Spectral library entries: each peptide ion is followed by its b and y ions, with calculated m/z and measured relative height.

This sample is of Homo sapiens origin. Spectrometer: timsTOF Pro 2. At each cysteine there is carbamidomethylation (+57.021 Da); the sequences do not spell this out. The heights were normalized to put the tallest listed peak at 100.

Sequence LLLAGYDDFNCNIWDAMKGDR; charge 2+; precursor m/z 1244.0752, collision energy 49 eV
347.1674 98 y3
475.2623 70 y4
677.3399 56 y6
746.4083 42 b7
792.3669 70 y7
978.4462 100 y8
1008.5037 48 b9
1626.7152 20 y13

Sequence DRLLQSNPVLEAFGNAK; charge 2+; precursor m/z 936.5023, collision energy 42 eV
218.1499 100 y2
498.3035 59 b4
536.2827 45 y5
607.3198 59 y6
626.3621 56 b5
736.3624 23 y7
827.4370 34 b7
849.4465 14 y8
948.5149 58 y9
1023.5582 13 b9
1045.5676 70 y10
1136.6422 53 b10
1246.6426 42 y12
1265.6848 58 b11
1336.7219 29 b12
1483.7904 31 b13
1540.8118 13 b14
1654.8547 62 b15

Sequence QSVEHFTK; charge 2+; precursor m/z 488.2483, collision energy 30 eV
248.1605 100 y2
315.1663 15 b3
395.2289 99 y3
532.2878 96 y4
581.2678 39 b5
661.3304 45 y5
728.3362 36 b6
760.3988 30 y6
829.3839 6 b7
847.4308 37 y7

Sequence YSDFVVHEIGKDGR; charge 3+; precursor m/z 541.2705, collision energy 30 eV
347.1674 76 y3
456.2383 100 y8(2+)
532.2838 34 y5
555.3067 67 y10(2+)
645.3679 17 y6
774.4105 41 y7

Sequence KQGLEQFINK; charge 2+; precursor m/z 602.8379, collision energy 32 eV
257.1608 50 b2
261.1557 100 y2
314.1823 42 b3
374.2398 81 y3
427.2664 24 b4
521.3082 90 y4
556.3090 63 b5
649.3668 68 y5
684.3675 42 b6
778.4094 71 y6
831.4359 61 b7
891.4935 21 y7
944.5200 22 b8
948.5149 91 y8
1058.5629 23 b9
1076.5735 59 y9

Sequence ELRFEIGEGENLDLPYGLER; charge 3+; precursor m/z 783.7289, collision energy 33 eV
304.1616 23 y2
367.6952 38 y6(2+)
399.2350 23 b3
417.2456 19 y3
424.2372 24 y7(2+)
474.2671 26 y4
516.2615 40 b9(2+)
546.3035 18 b4
580.7828 30 b10(2+)
595.3142 22 y10(2+)
637.3304 17 y5
637.8042 15 b11(2+)
675.3461 21 b5
694.3463 22 b12(2+)
734.3832 100 y6
751.8597 25 b13(2+)
788.4301 11 b6
845.4516 18 b7
847.4672 25 y7
962.4942 34 y8
974.4942 20 b8
1031.5156 22 b9
1075.5782 5 y9
1160.5582 21 b10
1189.6212 10 y10
1274.6012 24 b11
1318.6637 5 y11
1502.7122 5 b13
1504.7278 5 y13
1615.7963 10 b14

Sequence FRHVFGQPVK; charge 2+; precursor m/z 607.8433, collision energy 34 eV
343.2340 37 y3
441.2357 65 b3
471.2926 19 y4
528.3140 26 y5
540.3041 49 b4
675.3824 30 y6
687.3726 9 b5
774.4509 27 y7
872.4526 100 b7
911.5098 8 y8
1068.5737 9 b9

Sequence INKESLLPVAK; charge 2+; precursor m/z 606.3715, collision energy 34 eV
317.2183 33 y3
356.2292 32 b3
414.2711 86 y4
485.2718 45 b4
527.3552 58 y5
640.4392 100 y6
685.3879 66 b6
727.4713 74 y7
798.4720 33 b7
856.5139 16 y8
984.6088 47 y9
994.5931 33 b9

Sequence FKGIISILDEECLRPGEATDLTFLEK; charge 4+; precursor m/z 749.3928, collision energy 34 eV
319.1814 34 y5(2+)
375.7234 38 y6(2+)
389.2395 37 y3
446.2762 28 b4
494.2973 84 b9(2+)
519.2793 50 y9(2+)
536.3079 63 y4
558.8186 38 b10(2+)
559.3602 81 b5
623.3399 37 b11(2+)
637.3555 30 y5
646.3923 90 b6
660.8377 47 y12(2+)
738.8883 64 y13(2+)
750.4396 13 y6
759.4763 51 b7
795.4303 36 y14(2+)
837.9478 35 b14(2+)
865.4666 34 y7
872.5604 61 b8
875.4456 100 y15(2+)
886.4742 13 b15(2+)
939.9669 24 y16(2+)
966.5142 65 y8
979.5062 54 b17(2+)
1004.4882 54 y17(2+)
1015.0248 86 b18(2+)
1062.0017 100 y18(2+)
1116.6299 11 b10
1118.5437 61 y19(2+)
1123.0621 13 b20(2+)
1175.0858 69 y20(2+)
1179.6041 77 b21(2+)
1320.6682 11 y12

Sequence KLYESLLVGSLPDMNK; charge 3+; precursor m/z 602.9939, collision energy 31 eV
302.6416 100 y5(2+)
392.1962 62 y3
507.2231 51 y4
534.2922 72 b4
537.2866 31 y10(2+)
604.2759 26 y5
621.3243 56 b5
701.8660 32 y13(2+)
717.3600 12 y6
734.4083 51 b6
804.3920 23 y7
847.4924 28 b7
861.4135 44 y8
946.5608 10 b8
960.4819 64 y9
1090.6143 23 b10

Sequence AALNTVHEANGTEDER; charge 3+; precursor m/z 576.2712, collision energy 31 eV
304.1616 70 y2
410.6752 27 y7(2+)
548.2311 40 y4
579.2445 100 y10(2+)
628.7787 37 y11(2+)
679.3026 54 y12(2+)
706.3002 28 y6
736.3240 39 y13(2+)
792.8661 54 y14(2+)
820.3431 48 y7
891.3802 44 y8
1020.4229 28 y9
1157.4818 30 y10